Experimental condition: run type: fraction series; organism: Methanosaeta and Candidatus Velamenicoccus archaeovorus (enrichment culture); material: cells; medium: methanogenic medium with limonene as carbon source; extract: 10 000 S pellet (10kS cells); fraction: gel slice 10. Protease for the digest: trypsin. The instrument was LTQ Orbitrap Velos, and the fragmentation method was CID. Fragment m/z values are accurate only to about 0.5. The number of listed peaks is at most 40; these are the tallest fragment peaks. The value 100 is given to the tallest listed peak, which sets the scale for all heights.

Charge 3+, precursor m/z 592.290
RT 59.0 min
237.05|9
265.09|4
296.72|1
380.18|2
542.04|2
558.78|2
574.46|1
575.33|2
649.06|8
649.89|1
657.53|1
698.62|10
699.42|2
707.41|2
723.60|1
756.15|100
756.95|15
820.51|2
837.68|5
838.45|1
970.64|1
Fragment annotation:
- 707.41: y6
- 820.51: y7 +L
- 649.06: y11 2+
- 698.62: y12 2+ +V
- 756.15: y13 2+ +D
- 837.68: y14 2+ +Y
- 265.09: b2 +TY
- 380.18: b3 +D
- 237.05: a2
Call: TYDVVDYVLN[Deamidated]GEMKK (confidence 0.98)
Modified residues: deamidation on N10 | Elemental formula: C79H123N17O27S | Monoisotopic mass: 1773.8495 Da | Matched intensity: 83% | Backbone bonds with an ion: 6 of 14 | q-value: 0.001 | Precursor neutral mass: 1773.848 Da